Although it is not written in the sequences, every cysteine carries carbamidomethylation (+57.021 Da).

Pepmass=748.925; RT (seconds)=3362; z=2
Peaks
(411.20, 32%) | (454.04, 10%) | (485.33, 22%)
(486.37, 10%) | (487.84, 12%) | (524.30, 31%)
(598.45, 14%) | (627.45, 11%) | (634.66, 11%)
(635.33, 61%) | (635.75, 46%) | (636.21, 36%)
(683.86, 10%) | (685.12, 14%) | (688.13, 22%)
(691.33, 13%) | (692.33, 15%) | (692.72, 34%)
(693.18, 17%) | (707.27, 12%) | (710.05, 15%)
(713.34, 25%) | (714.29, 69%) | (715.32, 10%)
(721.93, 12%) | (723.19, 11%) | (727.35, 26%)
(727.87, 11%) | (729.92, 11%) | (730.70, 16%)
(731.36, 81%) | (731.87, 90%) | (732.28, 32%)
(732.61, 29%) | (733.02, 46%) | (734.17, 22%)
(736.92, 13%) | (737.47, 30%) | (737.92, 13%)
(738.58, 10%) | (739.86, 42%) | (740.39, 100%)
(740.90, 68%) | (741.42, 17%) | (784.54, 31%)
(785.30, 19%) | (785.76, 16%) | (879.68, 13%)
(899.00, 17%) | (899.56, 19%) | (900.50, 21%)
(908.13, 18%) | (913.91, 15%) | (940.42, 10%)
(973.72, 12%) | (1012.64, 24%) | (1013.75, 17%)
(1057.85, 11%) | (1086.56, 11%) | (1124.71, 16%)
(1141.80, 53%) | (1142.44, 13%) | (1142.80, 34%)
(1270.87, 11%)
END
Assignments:
y3 +TYK: 411.20
y4 +L: 524.30
y6 +FI: 784.54
y7 +D: 899.56
y8 +L: 1012.64
y9 +E: 1141.80
y10++ +K: 635.33
y11++ +N: 692.72
b4: 485.33
b5 +L: 598.45
b6 +D: 713.34
b8 +FI: 973.72
b9 +L: 1086.56
prec-H2O++: 740.39
y8 isotope: 1013.75
Possible peptides: {"LNKELDFILTYK": "99%"}
Theoretical neutral mass: 1495.8286 Da | Matched intensity: 30%

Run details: The sample was prepared from Arabidopsis thaliana. Sample conditions: strain: Col-0; material: seedlings; time: 12 days growth; extract: Strep-Tactin affinity purification of TST-AGO1 complexes. Digested with trypsin. The peptide ions were fragmented by CID; the mass spectrometer was Orbitrap Fusion. MS2 resolution: low (0.5 m/z tolerance).